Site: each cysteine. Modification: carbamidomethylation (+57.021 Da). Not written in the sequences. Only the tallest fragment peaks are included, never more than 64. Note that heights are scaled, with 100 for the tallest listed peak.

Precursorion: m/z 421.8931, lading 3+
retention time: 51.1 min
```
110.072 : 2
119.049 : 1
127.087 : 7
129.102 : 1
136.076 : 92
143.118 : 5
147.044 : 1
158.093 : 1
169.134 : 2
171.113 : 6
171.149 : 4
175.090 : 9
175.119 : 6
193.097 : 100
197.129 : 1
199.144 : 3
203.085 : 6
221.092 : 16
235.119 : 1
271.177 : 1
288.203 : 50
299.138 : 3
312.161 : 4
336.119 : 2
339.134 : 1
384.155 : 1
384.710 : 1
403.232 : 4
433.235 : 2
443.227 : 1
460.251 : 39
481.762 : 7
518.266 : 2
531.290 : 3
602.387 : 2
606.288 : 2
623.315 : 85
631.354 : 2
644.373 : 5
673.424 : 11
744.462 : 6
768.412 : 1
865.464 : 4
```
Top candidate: AMVPPHINAGTR
Match probability: 90%
Not ruled out: none in contention
PTMs: none; Calculated monoisotopic mass: 1262.6554 Da; Matched intensity: 9%; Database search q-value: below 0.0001; Precursor neutral mass: 1262.657 Da; Order not fixed by the main ion series: A1-M2, N8-T11
Peak annotations:
```
110.072 : 2 "imm H"
119.049 : 1 "unassigned"
127.087 : 7 "unassigned"
129.102 : 1 "unassigned"
136.076 : 92 "unassigned"
143.118 : 5 "unassigned"
147.044 : 1 "unassigned"
158.093 : 1 "y1-NH3+"
169.134 : 2 "unassigned"
171.113 : 6 "unassigned"
171.149 : 4 "unassigned"
175.090 : 9 "a2+"
175.119 : 6 "y1+"
193.097 : 100 "unassigned"
197.129 : 1 "unassigned"
199.144 : 3 "unassigned"
203.085 : 6 "b2+"
221.092 : 16 "unassigned"
235.119 : 1 "unassigned"
271.177 : 1 "unassigned"
288.203 : 50 "unassigned"
299.138 : 3 "unassigned"
312.161 : 4 "unassigned"
336.119 : 2 "unassigned"
339.134 : 1 "unassigned"
384.155 : 1 "unassigned"
384.710 : 1 "y7++"
403.232 : 4 "unassigned"
433.235 : 2 "y8++"
443.227 : 1 "unassigned"
460.251 : 39 "unassigned"
481.762 : 7 "y9++"
518.266 : 2 "y5+"
531.290 : 3 "y10++"
602.387 : 2 "unassigned"
606.288 : 2 "unassigned"
623.315 : 85 "unassigned"
631.354 : 2 "y6+"
644.373 : 5 "unassigned"
673.424 : 11 "unassigned"
744.462 : 6 "unassigned"
768.412 : 1 "y7+"
865.464 : 4 "y8+"
```
Further peaks fit a co-eluting peptide: GYYGDLR [z=2] - 221.092 -> b2+, 288.203 -> y2+, 384.155 -> b3+, 403.232 -> y3+, 460.251 -> y4+, 623.315 -> y5+

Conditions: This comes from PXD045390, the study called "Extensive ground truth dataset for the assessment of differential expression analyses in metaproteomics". Proteolysis: trypsin. MS2 spectra: HCD, acquired on Orbitrap Exploris 480.